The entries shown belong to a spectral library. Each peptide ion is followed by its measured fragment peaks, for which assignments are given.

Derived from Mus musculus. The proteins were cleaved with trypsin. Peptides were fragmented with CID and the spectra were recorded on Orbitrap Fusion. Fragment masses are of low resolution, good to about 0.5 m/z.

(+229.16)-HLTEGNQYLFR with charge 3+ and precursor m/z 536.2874
291.5 → 0.29 b3++
322.3 → 0.40 y2
323.3 → 0.26
346.9 → 0.18
355.1 → 0.18
367.3 → 0.25 b1
375.6 → 0.24
376.4 → 0.31
384.2 → 0.16 b5++
403.5 → 0.17
417.7 → 0.46
435.3 → 0.57 y3
436.3 → 0.30
441.4 → 0.14 b6++
442.0 → 0.21
450.3 → 0.15
465.9 → 0.15
480.4 → 0.27 b2
505.4 → 0.35 b7++
506.0 → 0.19
514.7 → 0.14
522.0 → 0.13
525.0 → 0.38
527.7 → 0.13
530.8 → 0.78
573.2 → 0.15
581.5 → 0.26 b3
587.0 → 0.55 b8++
598.4 → 1.00 y4
599.5 → 0.43 y4 iso1
617.4 → 0.19
644.0 → 0.15
710.4 → 0.17 b4
726.4 → 0.37 y5
727.5 → 0.29
768.6 → 0.14
834.7 → 0.26
840.5 → 0.13 y6
897.5 → 0.38 y7
898.6 → 0.35
ID confidence: 0.99